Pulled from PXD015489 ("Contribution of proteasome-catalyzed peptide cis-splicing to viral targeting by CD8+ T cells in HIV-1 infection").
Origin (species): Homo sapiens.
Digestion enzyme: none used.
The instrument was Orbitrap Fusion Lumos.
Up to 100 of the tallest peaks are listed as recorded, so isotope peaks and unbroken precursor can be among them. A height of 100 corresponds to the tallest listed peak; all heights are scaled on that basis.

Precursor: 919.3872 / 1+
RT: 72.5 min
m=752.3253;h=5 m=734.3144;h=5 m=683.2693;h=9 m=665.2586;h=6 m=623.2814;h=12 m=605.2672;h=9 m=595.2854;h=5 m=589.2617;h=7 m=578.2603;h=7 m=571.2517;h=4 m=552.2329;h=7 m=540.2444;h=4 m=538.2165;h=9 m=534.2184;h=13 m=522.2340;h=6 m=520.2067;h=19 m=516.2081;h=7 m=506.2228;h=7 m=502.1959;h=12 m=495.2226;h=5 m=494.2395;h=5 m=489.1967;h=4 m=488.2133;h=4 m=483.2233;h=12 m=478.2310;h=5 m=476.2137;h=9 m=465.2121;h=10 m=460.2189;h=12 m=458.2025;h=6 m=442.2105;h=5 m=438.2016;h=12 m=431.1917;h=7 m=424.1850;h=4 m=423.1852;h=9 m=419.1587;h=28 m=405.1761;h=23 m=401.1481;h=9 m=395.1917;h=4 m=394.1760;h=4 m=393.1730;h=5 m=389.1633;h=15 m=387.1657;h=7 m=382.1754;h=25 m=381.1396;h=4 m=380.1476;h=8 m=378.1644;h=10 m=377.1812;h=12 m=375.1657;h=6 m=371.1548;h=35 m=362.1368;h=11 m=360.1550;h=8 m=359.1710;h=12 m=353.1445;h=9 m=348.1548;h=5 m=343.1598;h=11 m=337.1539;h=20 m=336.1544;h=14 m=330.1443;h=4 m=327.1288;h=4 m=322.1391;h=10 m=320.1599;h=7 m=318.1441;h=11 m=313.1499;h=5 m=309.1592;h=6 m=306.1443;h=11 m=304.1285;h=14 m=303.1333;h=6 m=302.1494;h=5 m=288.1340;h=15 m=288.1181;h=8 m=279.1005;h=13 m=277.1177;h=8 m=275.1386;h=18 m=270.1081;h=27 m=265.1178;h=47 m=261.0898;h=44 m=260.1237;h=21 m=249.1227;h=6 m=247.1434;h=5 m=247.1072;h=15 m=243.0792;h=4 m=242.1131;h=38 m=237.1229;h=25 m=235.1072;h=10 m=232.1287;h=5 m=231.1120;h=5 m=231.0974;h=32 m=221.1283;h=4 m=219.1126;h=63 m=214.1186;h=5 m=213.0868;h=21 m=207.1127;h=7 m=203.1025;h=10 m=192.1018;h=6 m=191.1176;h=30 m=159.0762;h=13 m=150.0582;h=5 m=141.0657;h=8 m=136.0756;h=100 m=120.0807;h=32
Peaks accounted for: 150.06 -> y1 +M; 279.10 -> y2 +E; 380.15 -> y3 +T; 538.22 -> y5 +TG; 219.11 -> b2 +FA; 382.18 -> b3 +Y; 483.22 -> b4 +T; 540.24 -> b5 +G; 261.09 -> y2-H2O; 362.14 -> y3-H2O; 419.16 -> y4-H2O; 520.21 -> y5-H2O; 683.27 -> y6-H2O; 465.21 -> b4-H2O; 522.23 -> b5-H2O; 623.28 -> b6-H2O; 752.33 -> b7-H2O; 191.12 -> a2; 242.11 -> int. TGT-H2O; 260.12 -> int. TGT; 270.11 -> int. GTE-H2O; 288.12 -> int. GTE; 304.13 -> int. YTG-H2O; 318.14 -> int. AYT-H2O; 322.14 -> int. YTG; 336.15 -> int. AYT; 389.16 -> int. TGTE; 393.17 -> int. AYTG; 423.19 -> int. YTGT; 120.08 -> imm. F; 136.08 -> imm. Y; 424.19 -> int. YTGT isotope
Putative IDs:
#1 FAYTGTEM - very strong, 99%
Formula: C41H58N8O14S
Cleavages seen: 6 of 7
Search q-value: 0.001
Protein: Lys-63-specific deubiquitinase BRCC36 (BRCC3, P46736)
Organism: Homo sapiens
Measured neutral mass: 918.380 Da
Residues whose order the peaks leave open: F1-A2